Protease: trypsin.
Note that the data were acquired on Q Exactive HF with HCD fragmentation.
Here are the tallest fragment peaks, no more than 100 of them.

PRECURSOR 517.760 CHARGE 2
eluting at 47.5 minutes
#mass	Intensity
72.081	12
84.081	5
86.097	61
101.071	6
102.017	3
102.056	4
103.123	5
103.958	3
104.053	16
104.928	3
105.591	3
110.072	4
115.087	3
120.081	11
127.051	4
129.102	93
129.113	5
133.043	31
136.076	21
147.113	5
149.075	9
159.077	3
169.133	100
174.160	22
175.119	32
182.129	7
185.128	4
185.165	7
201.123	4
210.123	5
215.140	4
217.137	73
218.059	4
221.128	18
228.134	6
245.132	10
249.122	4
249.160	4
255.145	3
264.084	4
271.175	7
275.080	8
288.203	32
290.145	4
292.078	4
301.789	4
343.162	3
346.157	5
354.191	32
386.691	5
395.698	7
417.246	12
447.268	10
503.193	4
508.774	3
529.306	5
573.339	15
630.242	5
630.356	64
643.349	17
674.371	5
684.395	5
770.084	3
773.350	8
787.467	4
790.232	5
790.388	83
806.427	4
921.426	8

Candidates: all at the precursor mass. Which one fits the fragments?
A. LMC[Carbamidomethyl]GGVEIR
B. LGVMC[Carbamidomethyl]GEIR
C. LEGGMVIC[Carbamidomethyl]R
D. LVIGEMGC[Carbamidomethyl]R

Selected: A, LMC[Carbamidomethyl]GGVEIR. b and y ion matches: 9 for A, 4 for B, 2 for C and 3 for D.

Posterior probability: 99%
Matched peaks: 790.388: y7, 217.137: a2, 630.356: y6, 86.097: immonium L/I, 175.119: y1, 288.203: y2, 133.043: immonium C(cam), 104.053: immonium M, 573.339: y5, 417.246: y3, 72.081: immonium V, 245.132: b2, 921.426: y8, 275.080: int. C[Carbamidomethyl]GG, 271.175: y2-17, 395.698: y7^2, 129.113: immonium R, 386.691: y7-18^2, 292.078: int. MC[Carbamidomethyl], 218.059: int. C[Carbamidomethyl]G, 264.084: int. MC[Carbamidomethyl]-28, 102.056: immonium E, 343.162: int. GGVE